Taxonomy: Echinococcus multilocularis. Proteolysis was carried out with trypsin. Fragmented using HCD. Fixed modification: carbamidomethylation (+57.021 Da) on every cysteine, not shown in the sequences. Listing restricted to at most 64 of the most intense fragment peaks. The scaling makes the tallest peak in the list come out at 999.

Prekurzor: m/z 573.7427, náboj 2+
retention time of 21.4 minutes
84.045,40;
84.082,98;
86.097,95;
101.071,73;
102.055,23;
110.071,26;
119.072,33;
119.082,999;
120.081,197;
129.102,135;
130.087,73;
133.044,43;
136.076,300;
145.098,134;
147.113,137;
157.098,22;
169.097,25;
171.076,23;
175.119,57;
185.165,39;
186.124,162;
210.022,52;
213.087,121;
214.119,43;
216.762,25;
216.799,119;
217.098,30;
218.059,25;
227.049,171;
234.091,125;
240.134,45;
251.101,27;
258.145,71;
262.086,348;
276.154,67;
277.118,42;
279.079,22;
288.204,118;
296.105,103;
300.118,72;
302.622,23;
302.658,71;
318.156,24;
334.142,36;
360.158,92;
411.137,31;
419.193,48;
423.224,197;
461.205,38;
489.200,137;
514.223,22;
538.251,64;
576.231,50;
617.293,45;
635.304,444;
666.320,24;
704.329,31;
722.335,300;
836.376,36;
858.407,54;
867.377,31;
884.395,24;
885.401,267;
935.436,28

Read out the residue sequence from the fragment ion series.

The precursor m/z of 573.7427 at charge 2+ translates to a neutral mass of 1145.471 Da.

The y ladder begins at 19.018 (water plus a proton) and is read from the C-terminus:
y1 147.113: +128.095 = K
y2 276.154: +129.041 = E
y3 423.224: +147.070 = F
y4 538.251: +115.027 = D
y5 635.304: +97.053 = P
y6 722.335: +87.031 = S
y7 885.401: +163.066 = Y
From the last y ion to the intact peptide (MH+): 261.08 = a gap (could be C(+57.02) + T, or M(+15.99) + N, in either order)

Sequence with mass gaps: [261.08 Da]YSPDFEK.

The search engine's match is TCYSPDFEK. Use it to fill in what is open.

Gap 261.08 -> TC[+57.0215] (261.078)
Whole peptide: calculated 1145.470 Da, measured 1145.471.

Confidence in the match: very high
Assignments: y5 at 635.30 | b2 at 262.09 | imm Y at 136.08 | y6 at 722.34 | y7 at 885.40 | imm F at 120.08 | y3 at 423.22 | int PDFE at 489.20 | y1 at 147.11 | y1-H2O at 129.10 | a2 at 234.09 | int PD at 213.09 | imm K-NH3 at 84.08 | int PDF at 360.16 | y1-NH3 at 130.09 | int SPD at 300.12 | y2-H2O at 258.15 | y2 at 276.15 | y4 at 538.25 | y5-H2O at 617.29 | imm C(cam) at 133.04 | int FE at 277.12 | imm E-H2O at 84.05 | y6-H2O at 704.33 | int YS at 251.10 | y5^2 at 318.16 | imm E at 102.06